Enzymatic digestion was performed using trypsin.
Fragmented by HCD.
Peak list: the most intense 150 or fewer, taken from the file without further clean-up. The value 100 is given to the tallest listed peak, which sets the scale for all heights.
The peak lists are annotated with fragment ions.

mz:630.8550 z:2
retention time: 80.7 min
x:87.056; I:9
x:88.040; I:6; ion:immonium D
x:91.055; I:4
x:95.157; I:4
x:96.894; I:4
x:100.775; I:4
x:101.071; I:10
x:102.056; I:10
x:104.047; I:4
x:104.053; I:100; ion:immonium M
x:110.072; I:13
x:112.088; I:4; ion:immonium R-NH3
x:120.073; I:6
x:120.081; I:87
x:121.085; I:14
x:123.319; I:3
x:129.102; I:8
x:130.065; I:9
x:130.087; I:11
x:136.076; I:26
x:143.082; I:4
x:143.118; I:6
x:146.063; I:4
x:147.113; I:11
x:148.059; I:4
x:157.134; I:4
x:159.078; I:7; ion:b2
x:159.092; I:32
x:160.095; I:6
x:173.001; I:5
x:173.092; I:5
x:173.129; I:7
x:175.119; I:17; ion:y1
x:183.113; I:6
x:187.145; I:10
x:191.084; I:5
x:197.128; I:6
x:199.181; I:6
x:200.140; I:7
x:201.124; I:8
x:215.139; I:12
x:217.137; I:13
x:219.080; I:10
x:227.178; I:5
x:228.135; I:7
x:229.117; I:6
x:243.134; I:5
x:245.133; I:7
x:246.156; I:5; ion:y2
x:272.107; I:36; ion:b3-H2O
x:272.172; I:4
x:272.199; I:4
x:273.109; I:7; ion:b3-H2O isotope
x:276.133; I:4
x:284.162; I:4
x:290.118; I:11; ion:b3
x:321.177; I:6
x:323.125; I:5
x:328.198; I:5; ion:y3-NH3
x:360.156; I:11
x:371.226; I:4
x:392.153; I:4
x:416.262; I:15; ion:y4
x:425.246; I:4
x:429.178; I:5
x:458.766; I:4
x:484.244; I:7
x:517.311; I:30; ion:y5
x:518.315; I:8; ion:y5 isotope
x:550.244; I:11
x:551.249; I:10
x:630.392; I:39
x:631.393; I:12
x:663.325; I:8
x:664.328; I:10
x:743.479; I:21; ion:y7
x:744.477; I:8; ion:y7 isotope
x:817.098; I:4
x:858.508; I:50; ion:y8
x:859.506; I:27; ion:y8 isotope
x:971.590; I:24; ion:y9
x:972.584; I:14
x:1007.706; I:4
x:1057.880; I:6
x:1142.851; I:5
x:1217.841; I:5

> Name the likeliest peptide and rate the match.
{"ASMLDLLTAVAR": 0.99}